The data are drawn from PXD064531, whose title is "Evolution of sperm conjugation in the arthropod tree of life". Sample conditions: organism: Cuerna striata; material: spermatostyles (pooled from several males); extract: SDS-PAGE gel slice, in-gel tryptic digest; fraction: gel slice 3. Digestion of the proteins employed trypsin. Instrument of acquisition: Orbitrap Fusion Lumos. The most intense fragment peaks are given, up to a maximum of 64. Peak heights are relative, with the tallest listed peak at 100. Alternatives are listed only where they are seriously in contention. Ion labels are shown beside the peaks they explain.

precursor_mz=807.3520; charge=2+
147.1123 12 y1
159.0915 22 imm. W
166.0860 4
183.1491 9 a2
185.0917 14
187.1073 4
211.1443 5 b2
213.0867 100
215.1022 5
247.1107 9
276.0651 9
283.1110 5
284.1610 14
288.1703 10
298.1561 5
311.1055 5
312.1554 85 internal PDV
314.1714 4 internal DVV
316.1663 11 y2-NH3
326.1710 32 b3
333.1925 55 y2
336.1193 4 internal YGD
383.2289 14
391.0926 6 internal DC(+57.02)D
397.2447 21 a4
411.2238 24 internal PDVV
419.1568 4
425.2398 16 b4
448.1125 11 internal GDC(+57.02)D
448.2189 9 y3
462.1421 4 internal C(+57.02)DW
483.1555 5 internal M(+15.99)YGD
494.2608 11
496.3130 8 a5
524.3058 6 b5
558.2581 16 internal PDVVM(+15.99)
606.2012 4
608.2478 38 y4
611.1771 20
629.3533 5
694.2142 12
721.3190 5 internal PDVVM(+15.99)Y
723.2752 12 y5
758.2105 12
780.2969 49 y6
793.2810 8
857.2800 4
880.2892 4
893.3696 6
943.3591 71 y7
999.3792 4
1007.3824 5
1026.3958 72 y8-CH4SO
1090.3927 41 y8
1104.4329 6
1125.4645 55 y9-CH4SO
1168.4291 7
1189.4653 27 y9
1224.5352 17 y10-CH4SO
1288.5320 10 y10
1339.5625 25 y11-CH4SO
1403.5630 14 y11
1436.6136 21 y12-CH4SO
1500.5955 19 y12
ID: IPDVVM(+15.99)YGDC(+57.02)DWK, confident, 99%
Mods: oxidation on M6 and carbamidomethylation on C10
Formula: C71H104N16O23S2
Intensity explained: 73%
Bond coverage: 12 of 12
Observed mass: 1612.689 Da
Order not fixed by the main ion series: none